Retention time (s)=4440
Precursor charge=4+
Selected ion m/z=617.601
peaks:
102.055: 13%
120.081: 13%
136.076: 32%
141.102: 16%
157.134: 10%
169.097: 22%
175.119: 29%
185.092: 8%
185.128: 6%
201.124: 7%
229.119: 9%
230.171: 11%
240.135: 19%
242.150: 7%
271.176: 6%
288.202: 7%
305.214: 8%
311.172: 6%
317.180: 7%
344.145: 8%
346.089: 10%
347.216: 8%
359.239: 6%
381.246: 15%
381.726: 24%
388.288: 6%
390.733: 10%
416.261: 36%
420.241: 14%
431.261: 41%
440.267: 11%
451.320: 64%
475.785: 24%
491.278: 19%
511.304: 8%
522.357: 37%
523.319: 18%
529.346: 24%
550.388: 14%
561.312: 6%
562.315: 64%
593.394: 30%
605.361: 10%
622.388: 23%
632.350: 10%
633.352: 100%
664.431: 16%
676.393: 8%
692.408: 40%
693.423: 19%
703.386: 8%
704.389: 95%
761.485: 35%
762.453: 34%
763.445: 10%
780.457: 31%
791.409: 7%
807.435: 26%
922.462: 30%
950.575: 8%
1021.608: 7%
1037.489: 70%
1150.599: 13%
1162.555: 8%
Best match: (+304.21)-FAVASVAAVSADAGGGAPAAAK(+304.21) (0.99)
Mods: a TMTpro tag on the N-terminus and a TMTpro tag on K22; Molecular formula: C97[13C]14H181N25[15N]4O33; Backbone bonds with an ion: 10 of 21; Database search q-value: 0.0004
Explained peaks: immonium F (120.081), internal-APA (240.135), internal-AVA (242.150), intact tag (305.214), internal-APAA (311.172), y5^2+ (381.246), y1 (451.320), y2 (522.357), b2 (523.319), y3 (593.394), b3 (622.388), y4 (664.431), b4 (693.423), y5 (761.485), b5-H2O (762.453), b5 (780.457), b8 (1021.608)

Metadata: Organism: Arabidopsis thaliana. Sample conditions: material: seedlings; medium: MS solid medium. The peptides come from proteins digested with trypsin. The peptide ions were fragmented by HCD; the mass spectrometer was Q Exactive HF.